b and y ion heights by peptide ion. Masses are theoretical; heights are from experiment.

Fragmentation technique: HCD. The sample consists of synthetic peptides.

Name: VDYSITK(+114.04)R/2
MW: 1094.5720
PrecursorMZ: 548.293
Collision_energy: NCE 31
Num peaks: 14
175.119 8 y1
215.103 30 b2
316.198 3 y4 2+
359.714 2 y5 2+
378.166 7 b3
417.257 10 y2
441.246 15 y6 2+
465.198 5 b4
498.759 3 y7 2+
518.305 62 y3
631.389 52 y4
718.421 100 y5
881.484 62 y6
996.511 42 y7

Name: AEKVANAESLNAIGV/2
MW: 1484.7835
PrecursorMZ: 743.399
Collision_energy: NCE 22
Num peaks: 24
175.108 12 y2
201.087 1 b2
288.192 24 y3
329.182 4 b3
359.229 6 y4
428.250 6 b4
473.272 6 y5
499.287 15 b5
564.288 16 b11 2+
599.807 100 b12 2+
613.330 9 b6
656.349 63 b13 2+
673.388 6 y7
684.367 7 b7
684.859 16 b14 2+
802.430 4 y8
813.410 13 b8
873.468 3 y9
900.442 3 b9
987.511 3 y10
1013.526 7 b10
1127.569 6 b11
1198.606 28 b12
1311.690 4 b13

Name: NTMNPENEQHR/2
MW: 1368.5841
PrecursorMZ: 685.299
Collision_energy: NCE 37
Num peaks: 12
175.119 22 y1
216.098 44 b2
312.178 11 y2
347.138 11 b3
440.236 12 y3
455.212 19 y7 2+
569.279 8 y4
683.322 26 y5
812.365 10 y6
909.417 100 y7
1023.460 31 y8
1154.501 15 y9

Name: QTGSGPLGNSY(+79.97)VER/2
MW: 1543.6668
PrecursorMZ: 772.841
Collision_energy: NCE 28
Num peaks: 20
175.119 11 y1
230.114 12 b2
304.162 8 y2
374.167 4 b4
403.230 8 y3
431.188 3 b5
557.750 36 y9 2+
586.261 22 y10 2+
629.777 6 y11 2+
646.260 8 y4
658.288 11 y12 2+
708.811 3 y13 2+
733.292 22 y5
847.335 22 y6
904.356 100 y7
1017.440 14 y8
1114.493 33 y9
1171.514 32 y10
1258.546 8 y11
1315.568 19 y12

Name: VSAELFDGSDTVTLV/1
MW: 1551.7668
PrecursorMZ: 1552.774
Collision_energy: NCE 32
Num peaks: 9
187.108 14 b2
258.145 25 b3
387.187 100 b4
500.271 64 b5
647.340 29 b6
762.367 36 b7
819.388 20 b8
1021.447 12 b10
1122.495 26 b11

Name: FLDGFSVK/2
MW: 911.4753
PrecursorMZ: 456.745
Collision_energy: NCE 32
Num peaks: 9
147.113 11 y1
246.181 13 y2
261.160 12 b2
333.213 18 y3
376.187 2 b3
480.282 4 y4
537.303 33 y5
652.330 100 y6
765.414 37 y7

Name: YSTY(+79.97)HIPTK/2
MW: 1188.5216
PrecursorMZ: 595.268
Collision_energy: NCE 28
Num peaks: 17
147.113 21 y1
248.160 13 y2
251.103 17 b2
345.213 100 y3
352.150 1 b3
419.697 4 y6 2+
458.297 14 y4
470.220 41 y7 2+
513.736 72 y8 2+
595.180 55 b4
732.239 31 b5
838.386 15 y6
845.323 62 b6
939.434 38 y7
942.376 3 b7
1026.466 30 y8
1043.423 8 b8

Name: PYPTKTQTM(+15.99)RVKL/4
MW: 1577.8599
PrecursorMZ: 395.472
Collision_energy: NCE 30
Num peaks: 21
132.102 20 y1
260.197 13 y2
261.123 48 b2
358.176 3 b3
359.265 3 y3
374.222 4 y9 3+
382.228 8 y6 2+
407.904 3 y10 3+
440.255 100 y11 3+
446.258 7 y7 2+
459.240 2 b8 2+
494.610 7 y12 3+
496.781 19 y8 2+
515.366 4 y4
560.829 27 y9 2+
611.353 54 y10 2+
659.879 29 y11 2+
662.402 4 y5
763.449 10 y6
891.508 7 y7
992.556 10 y8

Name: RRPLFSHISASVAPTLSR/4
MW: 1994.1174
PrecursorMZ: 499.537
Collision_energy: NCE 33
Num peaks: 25
175.119 15 y1
262.151 5 y2
287.171 37 y5 2+
298.840 3 b7 3+
322.690 4 y6 2+
365.545 26 b9 3+
375.235 12 y3
389.224 14 b10 3+
418.235 25 b11 3+
447.756 53 b7 2+
476.283 25 y4
504.299 13 b8 2+
529.295 2 y15 3+
547.815 8 b9 2+
551.317 2 y11 2+
573.336 100 y5
583.333 17 b10 2+
626.849 66 b11 2+
644.373 33 y6
676.383 20 b12 2+
711.902 12 b13 2+
743.441 6 y7
830.473 7 y8
901.510 5 y9
988.542 3 y10

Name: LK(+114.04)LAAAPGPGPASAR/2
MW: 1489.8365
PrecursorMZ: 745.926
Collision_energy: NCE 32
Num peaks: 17
175.119 3 y1
333.188 1 y3
356.229 15 b2
390.242 2 b7 2+
469.313 10 b3
501.278 2 y5
540.350 5 b4
611.388 6 b5
655.352 5 y7
682.425 11 b6
689.383 2 y14 2+
712.374 7 y8
809.426 100 y9
880.464 31 y10
951.501 31 y11
1022.538 46 y12
1135.622 57 y13

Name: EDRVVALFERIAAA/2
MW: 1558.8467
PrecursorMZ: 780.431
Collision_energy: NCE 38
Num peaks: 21
161.092 9 y2
245.077 6 b2
401.178 25 b3
500.246 5 b4
501.314 17 y5
599.315 14 b5
608.328 27 b10 2+
630.357 6 y6
658.396 100 y12 2+
670.352 10 b6
700.388 9 b12 2+
715.909 41 y13 2+
735.907 14 b13 2+
777.425 20 y7
783.436 32 b7
890.509 28 y8
930.504 24 b8
961.547 43 y9
1059.547 15 b9
1060.615 47 y10
1159.683 25 y11

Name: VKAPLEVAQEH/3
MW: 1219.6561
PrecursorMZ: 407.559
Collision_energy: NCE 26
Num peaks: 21
156.077 43 y1
198.634 2 b4 2+
228.171 5 b2
242.611 9 y4 2+
255.176 1 b5 2+
285.119 31 y2
292.145 8 y5 2+
299.208 4 b3
319.697 7 b6 2+
396.261 8 b4
413.178 18 y3
461.735 7 y8 2+
484.215 100 y4
497.254 3 y9 2+
509.345 16 b5
561.301 6 y10 2+
583.283 52 y5
638.387 47 b6
712.326 14 y6
737.456 5 b7
922.463 3 y8

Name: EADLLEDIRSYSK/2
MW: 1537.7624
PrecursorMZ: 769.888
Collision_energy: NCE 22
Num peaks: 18
147.113 13 y1
234.145 33 y2
316.114 27 b3
429.198 32 b4
484.240 8 y4
542.282 38 b5
612.335 100 y10 2+
640.341 23 y5
669.849 50 y11 2+
671.325 8 b6
705.367 29 y12 2+
753.425 70 y6
786.352 41 b7
868.452 33 y7
997.495 81 y8
1055.537 11 b9
1110.579 41 y9
1305.632 20 b11